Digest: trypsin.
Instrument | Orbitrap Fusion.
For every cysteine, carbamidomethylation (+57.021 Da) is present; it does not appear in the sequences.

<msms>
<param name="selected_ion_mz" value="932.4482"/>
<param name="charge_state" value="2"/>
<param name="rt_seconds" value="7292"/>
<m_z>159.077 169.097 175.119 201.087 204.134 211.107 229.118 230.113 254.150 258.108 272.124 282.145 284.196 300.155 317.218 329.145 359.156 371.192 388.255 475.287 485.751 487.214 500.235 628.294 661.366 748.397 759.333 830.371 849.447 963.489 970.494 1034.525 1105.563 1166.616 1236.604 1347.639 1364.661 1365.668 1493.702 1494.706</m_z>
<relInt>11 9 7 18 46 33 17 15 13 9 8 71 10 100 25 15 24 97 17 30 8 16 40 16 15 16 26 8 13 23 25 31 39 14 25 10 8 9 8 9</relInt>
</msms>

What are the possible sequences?
#1 (+42.01)-VSAAEQMAANTSWSALGK (prob. 99%)

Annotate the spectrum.
204.13	y2
317.22	y3
388.26	y4
475.29	y5
661.37	y6
748.40	y7
849.45	y8
963.49	y9
1034.53	y10
1105.56	y11
1236.60	y12
1364.66	y13
1493.70	y14
229.12	b2
300.16	b3
371.19	b4
500.24	b5
628.29	b6
759.33	b7
830.37	b8
1347.64	y13-NH3
211.11	b2-H2O
282.15	b3-H2O
159.08	SA internal
201.09	AE internal
230.11	SAA internal
258.11	EQ internal
272.12	AAE internal
329.15	AEQ internal
359.16	SAAE internal
1365.67	y13 13C
1494.71	y14 13C

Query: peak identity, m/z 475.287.
The peak at m/z 475.287 belongs to y5, i.e. the last 5 residues (SALGK), charge 1+.

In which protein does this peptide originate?
Protein translocase subunit SecY (secY, Q5LW37, Ruegeria pomeroyi), residues 2 to 19.